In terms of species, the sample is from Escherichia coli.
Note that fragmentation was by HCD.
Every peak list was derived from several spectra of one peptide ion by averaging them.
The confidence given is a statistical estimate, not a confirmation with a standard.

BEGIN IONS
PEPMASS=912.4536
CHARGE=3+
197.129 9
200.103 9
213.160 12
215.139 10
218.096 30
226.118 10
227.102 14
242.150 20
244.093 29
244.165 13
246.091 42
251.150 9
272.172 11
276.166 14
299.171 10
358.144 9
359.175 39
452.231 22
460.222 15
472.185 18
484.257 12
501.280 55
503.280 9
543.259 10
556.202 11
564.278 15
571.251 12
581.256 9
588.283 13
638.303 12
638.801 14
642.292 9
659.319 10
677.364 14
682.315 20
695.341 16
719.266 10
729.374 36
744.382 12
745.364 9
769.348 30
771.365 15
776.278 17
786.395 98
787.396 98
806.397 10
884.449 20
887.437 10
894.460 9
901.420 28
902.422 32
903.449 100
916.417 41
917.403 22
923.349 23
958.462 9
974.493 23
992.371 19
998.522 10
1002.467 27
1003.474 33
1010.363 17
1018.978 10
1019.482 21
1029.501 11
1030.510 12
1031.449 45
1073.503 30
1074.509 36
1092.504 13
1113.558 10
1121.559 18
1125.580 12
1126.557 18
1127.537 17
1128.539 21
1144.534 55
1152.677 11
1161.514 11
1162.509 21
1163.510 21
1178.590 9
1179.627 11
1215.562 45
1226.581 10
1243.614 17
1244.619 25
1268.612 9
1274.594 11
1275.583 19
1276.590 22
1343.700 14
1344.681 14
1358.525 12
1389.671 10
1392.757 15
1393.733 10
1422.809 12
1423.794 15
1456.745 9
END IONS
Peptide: DQLNQYLKPFGYFFAPELSTSNR
Estimated confidence: 90%
Intensity explained: 17%; Cleavages seen: 8 of 22; Source protein: D-2-hydroxyglutarate dehydrogenase (ydiJ, P77748); Protein positions: 129-151; Residues whose order the peaks leave open: D1-Q2, L3-Y12, S19-R23
Assignments: y5 564.278 | y6 677.364 | y7 806.397 | y8 903.449 | y8++ 452.231 | y9 974.493 | y10 1121.559 | y11 1268.612 | b2 244.093 | y3-NH3 359.175 | y4-NH3 460.222 | b5-H2O 581.256 | b21-NH3++ 1215.562